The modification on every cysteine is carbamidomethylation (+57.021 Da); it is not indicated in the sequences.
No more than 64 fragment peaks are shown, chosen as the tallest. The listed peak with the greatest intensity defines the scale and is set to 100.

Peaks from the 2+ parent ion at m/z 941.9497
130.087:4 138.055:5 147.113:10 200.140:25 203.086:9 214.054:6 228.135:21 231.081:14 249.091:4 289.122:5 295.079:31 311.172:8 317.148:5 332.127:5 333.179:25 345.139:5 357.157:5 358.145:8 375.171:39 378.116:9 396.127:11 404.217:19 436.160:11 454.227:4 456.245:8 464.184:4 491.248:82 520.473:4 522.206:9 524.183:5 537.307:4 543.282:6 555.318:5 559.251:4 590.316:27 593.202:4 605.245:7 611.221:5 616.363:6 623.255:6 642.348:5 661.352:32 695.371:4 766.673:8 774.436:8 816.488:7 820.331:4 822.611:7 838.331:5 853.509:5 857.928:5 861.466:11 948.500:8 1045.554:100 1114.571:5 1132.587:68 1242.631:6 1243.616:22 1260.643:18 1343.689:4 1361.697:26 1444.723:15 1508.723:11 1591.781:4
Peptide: NIM[+15.9949]M[+15.9949]TQSPSSLAVSAGEK
Assignment confidence: high
Modifications: oxidation on M3 and oxidation on M4 | Chemical formula: C76H131N21O30S2 | Monoisotopic mass: 1881.8812 Da | Intensity explained: 86% | Bonds covered: 15 of 17 | Neutral mass: 1881.885 Da | Stretches of unproven order: N1-I2, G16-E17
Interpreted peaks:
- 130.087: y1-NH3
- 147.113: y1
- 200.140: a2
- 228.135: b2
- 231.081: int. M[+15.9949]T-H2O
- 249.091: int. M[+15.9949]T
- 295.079: int. M[+15.9949]M[+15.9949]
- 311.172: b3-CH4SO
- 317.148: int. TQS
- 333.179: y3
- 345.139: int. SAGE
- 357.157: b3-H2O
- 358.145: b3-NH3
- 375.171: b3
- 378.116: int. M[+15.9949]M[+15.9949]T-H2O
- 396.127: int. M[+15.9949]M[+15.9949]T
- 404.217: y4
- 456.245: int. PSSLA
- 464.184: int. M[+15.9949]TQS
- 491.248: y5
- 522.206: b4
- 524.183: int. M[+15.9949]M[+15.9949]TQ
- 555.318: int. PSSLAV
- 559.251: b5-CH4SO
- 590.316: y6
- 605.245: b5-H2O
- 623.255: b5
- 661.352: y7
- 774.436: y8
- 820.331: b7-H2O
- 861.466: y9
- 948.500: y10
- 1045.554: y11
- 1114.571: y12-H2O
- 1132.587: y12
- 1242.631: y13-H2O
- 1243.616: y13-NH3
- 1260.643: y13
- 1343.689: y14-H2O
- 1361.697: y14
- 1444.723: y15-CH4SO
- 1508.723: y15
- 1591.781: y16-CH4SO

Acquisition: Sample details: organism: Mus musculus; material: G1E-ΔEnh cells, anti-HA pulldown. The instrument in this experiment was Q Exactive.